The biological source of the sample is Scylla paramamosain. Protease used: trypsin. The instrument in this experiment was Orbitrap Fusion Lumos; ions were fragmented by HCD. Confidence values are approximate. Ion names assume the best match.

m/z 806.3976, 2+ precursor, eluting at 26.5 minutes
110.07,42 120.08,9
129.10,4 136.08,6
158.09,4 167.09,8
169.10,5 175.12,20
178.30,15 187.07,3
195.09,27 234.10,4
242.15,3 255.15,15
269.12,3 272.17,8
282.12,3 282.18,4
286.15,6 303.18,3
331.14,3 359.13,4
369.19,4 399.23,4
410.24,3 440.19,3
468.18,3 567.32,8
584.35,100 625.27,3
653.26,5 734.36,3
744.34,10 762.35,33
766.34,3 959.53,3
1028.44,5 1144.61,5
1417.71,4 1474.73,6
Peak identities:
Imm-H	110.07
Imm-F	120.08
y1-NH3	158.09
a2	167.09
internal-PA	169.10
y1	175.12
internal-GE	187.07
b2	195.09
internal-LQ	242.15
b3	282.12
internal-PAL	282.18
y2-NH3	286.15
y2	303.18
y3-NH3	399.23
internal-PALQ	410.24
a5	440.19
b5	468.18
y5-NH3	567.32
y5	584.35
a8	625.27
b8	653.26
b9	766.34
y8	959.53
b11	1028.44
y11	1144.61
y14	1417.71
y15	1474.73
Putative peptide: HGSGEGGALFDPALQR
Estimated probability: 99%
Competing matches: none
Elemental formula: C69H106N22O23; Calculated mass: 1610.7801 Da; Bonds covered: 9 of 15; Measured neutral mass: 1610.781 Da; Stretches of unproven order: G4-E5, G6-A8, F10-D11, P12-L14